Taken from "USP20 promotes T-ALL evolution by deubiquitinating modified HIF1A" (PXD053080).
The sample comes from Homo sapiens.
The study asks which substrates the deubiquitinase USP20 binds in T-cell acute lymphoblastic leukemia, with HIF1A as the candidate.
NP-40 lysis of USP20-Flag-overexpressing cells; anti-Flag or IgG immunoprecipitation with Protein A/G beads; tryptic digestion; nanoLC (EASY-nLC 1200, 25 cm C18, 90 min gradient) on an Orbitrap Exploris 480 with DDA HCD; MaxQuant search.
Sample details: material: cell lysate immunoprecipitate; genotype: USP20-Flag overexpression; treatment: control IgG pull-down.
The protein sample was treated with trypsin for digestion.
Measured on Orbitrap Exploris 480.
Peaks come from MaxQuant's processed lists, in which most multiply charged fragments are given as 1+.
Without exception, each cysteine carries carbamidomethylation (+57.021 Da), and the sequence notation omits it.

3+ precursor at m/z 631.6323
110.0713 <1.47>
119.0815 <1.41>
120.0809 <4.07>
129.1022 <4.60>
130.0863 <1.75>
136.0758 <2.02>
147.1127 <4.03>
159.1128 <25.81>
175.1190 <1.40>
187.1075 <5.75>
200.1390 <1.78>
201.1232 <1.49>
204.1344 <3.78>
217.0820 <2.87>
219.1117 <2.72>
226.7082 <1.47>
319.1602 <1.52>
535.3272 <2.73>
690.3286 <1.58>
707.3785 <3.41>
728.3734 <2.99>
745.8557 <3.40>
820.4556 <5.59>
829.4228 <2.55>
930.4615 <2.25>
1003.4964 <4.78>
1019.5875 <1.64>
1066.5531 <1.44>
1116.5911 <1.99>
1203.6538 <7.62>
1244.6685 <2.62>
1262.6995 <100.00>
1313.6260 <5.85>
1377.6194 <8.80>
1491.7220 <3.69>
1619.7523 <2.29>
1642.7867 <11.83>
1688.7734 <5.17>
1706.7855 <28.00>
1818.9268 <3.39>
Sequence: VSSQQCLSGVCKGEEPK
Assignment confidence: 90%
PTMs: only the fixed ones | Chemical formula: C76H129N23O29S2 | Matched intensity: 29% | Bonds covered: 4 of 16 | Protein match: Myosin-IIIa (MYO3A, Q8NEV4) | Protein positions: 1472-1488 | Protein's organism: Homo sapiens | Neutral mass: 1891.875 Da
Peaks accounted for: y1-H2O = 129.1022, y1-NH3 = 130.0863, y1 = 147.1127, a2 = 159.1128, b2 = 187.1075, y9 = 1003.4964, y14 = 1619.7523, y15-H2O = 1688.7734, y15 = 1706.7855